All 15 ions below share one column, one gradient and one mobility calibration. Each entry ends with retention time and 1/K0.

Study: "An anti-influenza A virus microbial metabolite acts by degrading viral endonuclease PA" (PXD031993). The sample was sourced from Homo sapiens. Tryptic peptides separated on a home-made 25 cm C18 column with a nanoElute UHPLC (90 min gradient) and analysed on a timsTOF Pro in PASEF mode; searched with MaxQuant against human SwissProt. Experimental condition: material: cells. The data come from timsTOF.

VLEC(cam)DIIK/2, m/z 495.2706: 32.8 min, 1/K0 0.857
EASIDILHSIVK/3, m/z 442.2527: 58.4 min, 1/K0 0.789
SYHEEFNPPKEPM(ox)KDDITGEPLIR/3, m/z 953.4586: 37.9 min, 1/K0 1.031
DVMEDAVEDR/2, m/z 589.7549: 27.8 min, 1/K0 0.880
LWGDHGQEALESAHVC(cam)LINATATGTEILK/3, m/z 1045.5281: 69.3 min, 1/K0 1.132
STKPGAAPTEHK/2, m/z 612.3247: 5.1 min, 1/K0 0.908
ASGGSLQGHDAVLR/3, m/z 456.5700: 14.8 min, 1/K0 0.762
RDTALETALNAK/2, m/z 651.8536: 24.6 min, 1/K0 0.992
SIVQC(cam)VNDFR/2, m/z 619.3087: 40.2 min, 1/K0 0.944
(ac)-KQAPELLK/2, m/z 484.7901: 18.6 min, 1/K0 0.873
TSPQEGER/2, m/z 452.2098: 5.9 min, 1/K0 0.770
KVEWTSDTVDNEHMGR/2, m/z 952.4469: 21.9 min, 1/K0 1.139
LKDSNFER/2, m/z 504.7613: 7.9 min, 1/K0 0.864
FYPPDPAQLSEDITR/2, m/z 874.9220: 64.0 min, 1/K0 1.111
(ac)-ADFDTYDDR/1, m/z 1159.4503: 38.3 min, 1/K0 1.268